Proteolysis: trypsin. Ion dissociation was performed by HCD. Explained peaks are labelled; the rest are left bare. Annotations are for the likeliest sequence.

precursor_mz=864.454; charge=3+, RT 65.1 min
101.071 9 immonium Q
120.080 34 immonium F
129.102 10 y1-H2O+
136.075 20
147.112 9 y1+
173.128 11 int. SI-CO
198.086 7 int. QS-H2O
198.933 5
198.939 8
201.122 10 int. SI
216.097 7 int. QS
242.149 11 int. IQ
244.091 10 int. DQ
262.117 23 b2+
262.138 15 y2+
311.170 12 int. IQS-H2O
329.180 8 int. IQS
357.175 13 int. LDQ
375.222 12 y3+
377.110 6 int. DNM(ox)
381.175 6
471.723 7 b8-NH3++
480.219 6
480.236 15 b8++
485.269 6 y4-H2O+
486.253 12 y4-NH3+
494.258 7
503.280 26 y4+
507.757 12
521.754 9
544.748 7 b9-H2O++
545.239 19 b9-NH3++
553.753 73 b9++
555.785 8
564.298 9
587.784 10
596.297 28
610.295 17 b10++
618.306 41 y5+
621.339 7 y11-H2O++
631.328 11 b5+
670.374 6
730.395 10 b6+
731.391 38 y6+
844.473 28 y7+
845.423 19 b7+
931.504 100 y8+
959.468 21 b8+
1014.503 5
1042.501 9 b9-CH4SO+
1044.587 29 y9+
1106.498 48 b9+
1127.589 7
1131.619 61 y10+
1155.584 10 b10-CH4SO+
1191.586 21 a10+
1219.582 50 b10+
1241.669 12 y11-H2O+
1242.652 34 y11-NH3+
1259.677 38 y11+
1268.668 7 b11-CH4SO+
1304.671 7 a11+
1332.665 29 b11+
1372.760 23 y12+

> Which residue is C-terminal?
Residue: lysine (K).

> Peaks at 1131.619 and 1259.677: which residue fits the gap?
A difference of 128.058 is observed; it matches glutamine (Q), residue mass 128.059.

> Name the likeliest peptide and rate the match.
#1 FNVNRVDNM(ox)IIQSISLLDQLDK	0.99

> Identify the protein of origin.
Nucleolar protein 56 (NOP56, O00567), residues 159 to 180.

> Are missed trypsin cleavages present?
Yes: after R5 (1 in all).

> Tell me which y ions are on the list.
y1, y2, y3, y4, y5, y6, y7, y8, y9, y10, y11 and y12.